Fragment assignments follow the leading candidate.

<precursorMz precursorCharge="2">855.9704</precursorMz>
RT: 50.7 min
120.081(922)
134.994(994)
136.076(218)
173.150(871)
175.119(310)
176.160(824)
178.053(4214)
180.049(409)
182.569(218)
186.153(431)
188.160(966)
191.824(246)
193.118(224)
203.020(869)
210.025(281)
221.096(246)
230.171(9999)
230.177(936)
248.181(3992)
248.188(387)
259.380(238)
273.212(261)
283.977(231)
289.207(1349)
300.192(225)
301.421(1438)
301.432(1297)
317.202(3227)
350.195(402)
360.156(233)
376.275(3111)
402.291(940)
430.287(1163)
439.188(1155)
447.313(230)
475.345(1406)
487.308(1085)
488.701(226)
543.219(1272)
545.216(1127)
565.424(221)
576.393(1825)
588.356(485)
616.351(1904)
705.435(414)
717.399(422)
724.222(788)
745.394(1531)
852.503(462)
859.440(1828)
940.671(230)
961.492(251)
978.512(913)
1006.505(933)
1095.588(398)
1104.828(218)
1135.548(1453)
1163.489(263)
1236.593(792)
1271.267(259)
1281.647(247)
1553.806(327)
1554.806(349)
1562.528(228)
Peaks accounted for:
y1+ +K[TMT6plex]: 376.275
y2+ +V: 475.345
y3+ +T: 576.393
y4+ +E: 705.435
y5+ +F: 852.503
y7+ +EN: 1095.588
y9+ +GE: 1281.647
b1+ +[TMT6plex]-S: 317.202
b2+ +L: 430.287
b3+ +G: 487.308
b4+ +E: 616.351
b5+ +E: 745.394
b6+ +N: 859.440
b7+ +F: 1006.505
b8+ +E: 1135.548
b9+ +T: 1236.593
a1+: 289.207
a2+: 402.291
a4+: 588.356
a5+: 717.399
a7+: 978.512
imm. F: 120.081
tag ion: 230.171
Assignment: [TMT6plex]-SLGEENFETVK[TMT6plex]
Estimated confidence: near certain
Mods: a TMT 6/10/11-plex tag on the N-terminus and a TMT 6/10/11-plex tag on K11 | Chemical formula: C70[13C]8H125N15[15N]2O25 | Mass error: +1.2 ppm | Explained intensity: 57% | Bonds covered: 10 of 10 | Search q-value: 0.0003 | Measured neutral mass: 1709.926 Da | Order not shown by the fragments: none

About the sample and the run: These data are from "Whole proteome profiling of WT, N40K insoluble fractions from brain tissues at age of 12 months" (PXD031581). The biological material was derived from Mus musculus. Experimental condition: run type: fraction series; material: hippocampus; time: 12 months of age; extract: RIPA-insoluble fraction (8 M urea, 2% SDS); tmt mix: wild type and N40K transgenic; fraction: 34. For digestion, trypsin was used. The instrument in this experiment was Q Exactive HF; ions were fragmented by HCD.